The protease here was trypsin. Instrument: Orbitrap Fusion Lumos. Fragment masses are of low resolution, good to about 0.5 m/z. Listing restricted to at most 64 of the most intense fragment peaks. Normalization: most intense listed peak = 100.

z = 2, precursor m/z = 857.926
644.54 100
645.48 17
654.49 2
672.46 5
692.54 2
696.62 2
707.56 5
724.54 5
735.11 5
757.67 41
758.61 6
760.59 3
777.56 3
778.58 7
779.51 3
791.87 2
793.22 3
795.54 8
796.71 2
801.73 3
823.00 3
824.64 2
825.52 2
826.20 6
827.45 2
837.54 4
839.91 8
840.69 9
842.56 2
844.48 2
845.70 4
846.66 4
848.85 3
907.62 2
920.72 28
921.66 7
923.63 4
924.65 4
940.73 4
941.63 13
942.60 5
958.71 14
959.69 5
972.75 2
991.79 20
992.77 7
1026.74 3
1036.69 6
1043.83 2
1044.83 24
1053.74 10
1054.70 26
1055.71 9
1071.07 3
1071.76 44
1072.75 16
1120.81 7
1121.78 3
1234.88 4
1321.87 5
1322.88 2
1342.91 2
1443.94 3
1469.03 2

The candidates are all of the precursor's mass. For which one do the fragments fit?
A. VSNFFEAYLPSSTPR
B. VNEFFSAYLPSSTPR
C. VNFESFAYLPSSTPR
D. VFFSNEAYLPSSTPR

D - VFFSNEAYLPSSTPR. The b and y ion matches total 12 for A, 10 for B, 10 for C and 15 for D.

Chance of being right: 99%
Fragment ions:
m/z 644.54: y6
m/z 1071.76: b9
m/z 757.67: y7
m/z 920.72: y8
m/z 1054.70: b9-NH3
m/z 991.79: y9
m/z 645.48: y6 M+1
m/z 1072.75: b9 M+1
m/z 958.71: b8
m/z 941.63: b8-NH3
m/z 1053.74: b9-H2O
m/z 1055.71: b9-NH3 M+1
m/z 795.54: b7
m/z 1120.81: y10
m/z 778.58: b7-NH3
m/z 921.66: y8 M+1
m/z 992.77: y9 M+1
m/z 758.61: y7 M+1
m/z 735.11: y13²⁺
m/z 959.69: b8 M+1
m/z 1321.87: y12
m/z 707.56: b6-NH3
m/z 724.54: b6
m/z 942.60: b8-NH3 M+1
m/z 940.73: b8-H2O
m/z 1234.88: y11
m/z 1443.94: b13
m/z 777.56: b7-H2O
m/z 1121.78: y10 M+1
m/z 779.51: b7-NH3 M+1
m/z 796.71: b7 M+1
m/z 1342.91: b12
m/z 1322.88: y12 M+1
m/z 696.62: a6